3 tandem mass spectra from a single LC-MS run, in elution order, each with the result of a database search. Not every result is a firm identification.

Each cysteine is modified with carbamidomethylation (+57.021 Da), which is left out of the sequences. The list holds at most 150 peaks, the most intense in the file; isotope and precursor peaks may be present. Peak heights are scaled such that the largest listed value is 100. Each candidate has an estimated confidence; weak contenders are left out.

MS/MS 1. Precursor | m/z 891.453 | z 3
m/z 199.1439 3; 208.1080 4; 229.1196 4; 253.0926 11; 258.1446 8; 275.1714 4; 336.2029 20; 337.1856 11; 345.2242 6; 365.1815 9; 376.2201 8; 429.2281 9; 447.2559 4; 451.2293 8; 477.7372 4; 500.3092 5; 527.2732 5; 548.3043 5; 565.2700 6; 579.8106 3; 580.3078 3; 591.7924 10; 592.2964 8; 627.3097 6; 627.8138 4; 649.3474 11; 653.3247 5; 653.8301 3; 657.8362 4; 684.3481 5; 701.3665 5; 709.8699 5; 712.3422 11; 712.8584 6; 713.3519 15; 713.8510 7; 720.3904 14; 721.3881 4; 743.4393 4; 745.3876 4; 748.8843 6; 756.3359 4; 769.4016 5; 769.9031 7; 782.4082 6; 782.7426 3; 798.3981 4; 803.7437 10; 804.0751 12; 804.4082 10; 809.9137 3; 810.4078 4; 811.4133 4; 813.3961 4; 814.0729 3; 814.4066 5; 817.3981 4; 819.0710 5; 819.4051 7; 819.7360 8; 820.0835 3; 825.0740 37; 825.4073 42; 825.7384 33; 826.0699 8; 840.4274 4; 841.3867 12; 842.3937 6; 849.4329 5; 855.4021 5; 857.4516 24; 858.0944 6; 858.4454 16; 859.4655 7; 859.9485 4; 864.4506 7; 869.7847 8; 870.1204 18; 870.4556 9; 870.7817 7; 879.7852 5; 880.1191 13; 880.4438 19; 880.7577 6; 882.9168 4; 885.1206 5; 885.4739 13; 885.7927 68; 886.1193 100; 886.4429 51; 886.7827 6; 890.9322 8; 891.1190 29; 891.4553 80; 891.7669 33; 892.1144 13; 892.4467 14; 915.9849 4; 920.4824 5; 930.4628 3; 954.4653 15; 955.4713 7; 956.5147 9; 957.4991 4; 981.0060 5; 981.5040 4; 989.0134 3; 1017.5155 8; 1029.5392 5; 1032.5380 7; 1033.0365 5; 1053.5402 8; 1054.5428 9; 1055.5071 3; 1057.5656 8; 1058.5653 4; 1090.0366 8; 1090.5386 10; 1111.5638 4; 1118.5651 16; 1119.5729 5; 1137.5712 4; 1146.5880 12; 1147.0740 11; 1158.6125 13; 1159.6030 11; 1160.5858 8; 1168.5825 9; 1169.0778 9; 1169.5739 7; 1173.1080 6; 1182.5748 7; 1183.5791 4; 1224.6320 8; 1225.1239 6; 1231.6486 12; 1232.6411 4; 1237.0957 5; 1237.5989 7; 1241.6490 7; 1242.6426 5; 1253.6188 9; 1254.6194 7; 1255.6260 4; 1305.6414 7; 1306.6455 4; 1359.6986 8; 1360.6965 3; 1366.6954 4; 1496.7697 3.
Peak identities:
275.1714  y2 +QK
376.2201  y3 +T
447.2559  y4 +A
548.3043  y5 +T
649.3474  y6 +T
720.3904  y7 +A
857.4516  y8 +H
429.2281  y8^2
956.5147  y9 +V
1057.5656  y10 +T
1158.6125  y11 +T
579.8106  y11^2
1305.6414  y12 +M[+15.9949]
653.3247  y12^2
709.8699  y13^2 +L
745.3876  y14^2 +A
809.9137  y15^2 +E
915.9849  y17^2 +IV
1168.5825  y21^2
1237.0957  y22^2 +H
825.0740  y22^3
858.0944  y23^3 +V
199.1439  b2 +VV
336.2029  b3 +H
451.2293  b4 +D
565.2700  b5 +N
712.3422  b6 +F
841.3867  b7 +E
954.4653  b8 +I
477.7372  b8^2
1053.5402  b9 +V
527.2732  b9^2
1182.5748  b10 +E
591.7924  b10^2
1253.6188  b11 +A
627.3097  b11^2
1366.6954  b12 +L
258.1446  y2-NH3
840.4274  y8-NH3
1241.6490  y12-CH4SO
701.3665  y13-NH3^2
684.3481  a6
869.7847  parent-CH4SO^3
885.1206  parent-H2O^3
891.1190  parent^3
580.3078  y11^2 13C
592.2964  b10^2 13C
627.8138  b11^2 13C
653.8301  y12^2 13C
713.3519  b6 13C
721.3881  y7 13C
825.4073  y22^3 13C
825.7384  y22^3 13C2
826.0699  y22^3 13C3
842.3937  b7 13C
870.1204  parent-CH4SO^3 13C
870.4556  parent-CH4SO^3 13C2
891.4553  parent^3 13C
955.4713  b8 13C
1054.5428  b9 13C
1058.5653  y10 13C
1169.0778  y21^2 13C
1169.5739  y21^2 13C2
1183.5791  b10 13C
1237.5989  y22^2 13C
1242.6426  y12-CH4SO 13C
1254.6194  b11 13C
1255.6260  b11 13C2
1306.6455  y12 13C
Proposed sequence: VVHDNFEIVEALM[+15.9949]TTVHATTATQK at M+1
Assignment confidence: very strong
Intensity explained: 47%

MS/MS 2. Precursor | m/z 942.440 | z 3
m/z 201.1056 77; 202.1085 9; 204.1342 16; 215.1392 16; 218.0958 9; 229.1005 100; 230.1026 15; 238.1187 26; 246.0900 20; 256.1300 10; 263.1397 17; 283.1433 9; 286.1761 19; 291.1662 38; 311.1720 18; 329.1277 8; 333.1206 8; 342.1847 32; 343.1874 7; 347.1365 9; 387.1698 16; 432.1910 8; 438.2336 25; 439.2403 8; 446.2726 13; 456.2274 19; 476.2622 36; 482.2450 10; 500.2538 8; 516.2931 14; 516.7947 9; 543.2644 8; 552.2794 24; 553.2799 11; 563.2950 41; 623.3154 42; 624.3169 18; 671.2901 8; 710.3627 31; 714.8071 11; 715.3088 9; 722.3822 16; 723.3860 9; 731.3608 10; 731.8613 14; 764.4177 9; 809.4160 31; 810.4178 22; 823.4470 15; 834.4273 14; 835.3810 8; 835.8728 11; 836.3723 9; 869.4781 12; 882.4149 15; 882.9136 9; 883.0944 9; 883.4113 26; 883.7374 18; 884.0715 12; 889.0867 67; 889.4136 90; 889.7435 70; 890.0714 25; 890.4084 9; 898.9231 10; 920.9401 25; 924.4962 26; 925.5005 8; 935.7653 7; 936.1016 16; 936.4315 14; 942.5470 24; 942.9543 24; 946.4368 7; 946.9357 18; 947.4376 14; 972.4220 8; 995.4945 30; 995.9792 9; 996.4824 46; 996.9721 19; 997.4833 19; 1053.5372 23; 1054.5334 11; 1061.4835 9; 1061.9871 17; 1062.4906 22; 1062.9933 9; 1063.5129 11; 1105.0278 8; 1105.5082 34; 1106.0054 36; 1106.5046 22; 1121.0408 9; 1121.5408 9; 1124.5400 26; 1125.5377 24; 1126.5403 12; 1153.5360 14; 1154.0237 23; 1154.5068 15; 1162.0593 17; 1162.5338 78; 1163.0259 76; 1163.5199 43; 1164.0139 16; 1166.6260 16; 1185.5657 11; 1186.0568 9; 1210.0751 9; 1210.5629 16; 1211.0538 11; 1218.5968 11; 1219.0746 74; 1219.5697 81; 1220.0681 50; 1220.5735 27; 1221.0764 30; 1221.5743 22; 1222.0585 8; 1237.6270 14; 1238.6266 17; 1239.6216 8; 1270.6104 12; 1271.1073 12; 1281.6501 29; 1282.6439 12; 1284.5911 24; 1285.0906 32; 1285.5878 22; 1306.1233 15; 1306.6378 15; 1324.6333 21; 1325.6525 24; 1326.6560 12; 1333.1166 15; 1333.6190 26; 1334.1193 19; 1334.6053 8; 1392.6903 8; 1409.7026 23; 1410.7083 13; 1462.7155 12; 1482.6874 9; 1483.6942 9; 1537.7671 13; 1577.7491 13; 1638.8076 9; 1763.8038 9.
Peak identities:
204.1342  y2 +GK
291.1662  y3 +S
438.2336  y4 +F
552.2794  y5 +N
623.3154  y6 +A
722.3822  y7 +V
809.4160  y8 +S
995.4945  y9 +W
1124.5400  y10 +E
1237.6270  y11 +I
731.3608  y13^2 +HS
946.4368  y16^2 +EWD
995.9792  y17^2 +V
1162.5338  y20^2 +N[+0.9840]SM
1219.0746  y21^2 +I
1284.5911  y22^2 +M
1333.1166  y23^2 +P
256.1300  b3 +GTP
387.1698  b4 +M
500.2538  b5 +I
1210.5629  y21-NH3^2
238.1187  b3-H2O
482.2450  b5-H2O
935.7653  parent-H2O^3
936.1016  parent-NH3^3
342.1847  internal PMI
343.1874  internal PMI 13C
439.2403  y4 13C
553.2799  y5 13C
624.3169  y6 13C
723.3860  y7 13C
731.8613  y13^2 13C
810.4178  y8 13C
936.4315  parent-NH3^3 13C
946.9357  y16^2 13C
947.4376  y16^2 13C2
996.4824  y17^2 13C
1125.5377  y10 13C
1126.5403  y10 13C2
1163.0259  y20^2 13C
1163.5199  y20^2 13C2
1164.0139  y20^2 13C3
1219.5697  y21^2 13C
1220.0681  y21^2 13C2
1220.5735  y21^2 13C3
1238.6266  y11 13C
1239.6216  y11 13C2
1285.0906  y22^2 13C
1285.5878  y22^2 13C2
1333.6190  y23^2 13C
1334.1193  y23^2 13C2
Proposed sequence: GTPMIN[+0.9840]SMVEWDHSIEWSVANFSGK at M+2
Assignment confidence: moderate
Could also be: GTPMINSMVEWDHSIEWSVANFSGK at M+3 (very weak)
A deamidated peptide is hard to tell from a heavier isotope of the unmodified one.

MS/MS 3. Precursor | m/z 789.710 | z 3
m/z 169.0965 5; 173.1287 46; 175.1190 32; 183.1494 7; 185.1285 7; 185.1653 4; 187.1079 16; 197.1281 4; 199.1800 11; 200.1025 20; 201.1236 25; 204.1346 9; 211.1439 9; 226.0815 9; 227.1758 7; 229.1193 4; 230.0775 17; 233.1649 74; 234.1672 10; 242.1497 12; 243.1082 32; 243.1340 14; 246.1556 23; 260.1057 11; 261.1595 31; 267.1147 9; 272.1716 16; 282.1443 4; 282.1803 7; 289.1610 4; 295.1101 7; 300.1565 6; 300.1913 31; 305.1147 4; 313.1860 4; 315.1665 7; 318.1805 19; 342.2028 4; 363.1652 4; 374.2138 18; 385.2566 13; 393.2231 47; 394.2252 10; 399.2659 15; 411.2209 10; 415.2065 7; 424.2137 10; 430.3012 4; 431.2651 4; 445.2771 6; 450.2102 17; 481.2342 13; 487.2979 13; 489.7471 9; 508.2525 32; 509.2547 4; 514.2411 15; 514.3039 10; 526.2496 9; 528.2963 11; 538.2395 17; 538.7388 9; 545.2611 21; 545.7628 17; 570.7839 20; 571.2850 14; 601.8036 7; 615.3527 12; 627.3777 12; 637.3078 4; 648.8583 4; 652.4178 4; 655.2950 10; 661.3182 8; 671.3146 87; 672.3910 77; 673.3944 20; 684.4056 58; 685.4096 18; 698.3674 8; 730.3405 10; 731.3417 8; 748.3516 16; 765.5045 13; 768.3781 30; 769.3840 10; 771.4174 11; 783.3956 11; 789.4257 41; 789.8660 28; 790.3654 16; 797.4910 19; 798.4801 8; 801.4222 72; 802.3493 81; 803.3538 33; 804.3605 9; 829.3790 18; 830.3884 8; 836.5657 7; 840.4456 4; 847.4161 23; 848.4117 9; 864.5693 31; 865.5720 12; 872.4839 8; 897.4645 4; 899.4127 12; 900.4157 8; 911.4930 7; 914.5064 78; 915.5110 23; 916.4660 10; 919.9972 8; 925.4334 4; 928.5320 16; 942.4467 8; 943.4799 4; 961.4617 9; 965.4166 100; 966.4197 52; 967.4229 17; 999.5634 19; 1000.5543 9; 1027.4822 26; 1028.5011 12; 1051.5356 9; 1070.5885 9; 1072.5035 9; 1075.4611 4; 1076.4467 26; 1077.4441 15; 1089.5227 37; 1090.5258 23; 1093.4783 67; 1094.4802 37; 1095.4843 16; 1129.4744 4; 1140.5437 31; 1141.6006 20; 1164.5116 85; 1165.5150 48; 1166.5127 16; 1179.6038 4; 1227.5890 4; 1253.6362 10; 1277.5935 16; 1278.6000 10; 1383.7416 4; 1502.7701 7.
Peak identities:
175.1190  y1 +R
246.1556  y2 +A
393.2231  y3 +F
508.2525  y4 +D
671.3146  y5 +Y
802.3493  y6 +M
965.4166  y7 +Y
1093.4783  y8 +Q
1164.5116  y9 +A
1277.5935  y10 +L
261.1595  b2 +FI
318.1805  b3 +G
431.2651  b4 +L
661.3182  b6 +DD
748.3516  b7 +S
847.4161  b8 +V
961.4617  b9 +N
1089.5227  b10 +Q
1075.4611  y8-H2O
1076.4467  y8-NH3
538.2395  y8-H2O^2
730.3405  b7-H2O
1072.5035  b10-NH3
233.1649  a2
169.0965  internal SV-H2O
185.1285  internal LA
187.1079  internal SV
200.1025  internal AQ
201.1236  internal LD-CO
229.1193  internal LD
242.1497  internal QL
243.1082  internal NQ
267.1147  internal YM-CO
295.1101  internal YM
313.1860  internal QLA
363.1652  internal AQY
234.1672  a2 13C
394.2252  y3 13C
509.2547  y4 13C
538.7388  y8-H2O^2 13C
731.3417  b7-H2O 13C
803.3538  y6 13C
804.3605  y6 13C2
966.4197  y7 13C
967.4229  y7 13C2
1077.4441  y8-NH3 13C
1090.5258  b10 13C
1094.4802  y8 13C
1095.4843  y8 13C2
1165.5150  y9 13C
1166.5127  y9 13C2
1278.6000  y10 13C
Proposed sequence: FIGLDDSVNQLAQYMYDFAR at M+1
Assignment confidence: very strong
Intensity explained: 48%

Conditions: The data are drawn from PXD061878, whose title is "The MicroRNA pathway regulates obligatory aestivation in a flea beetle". Sample origin: Psylliodes chrysocephalus. Sample conditions: material: whole body, adult females (pool of 4). The protease used was trypsin. Spectra were recorded on Q Exactive using HCD fragmentation.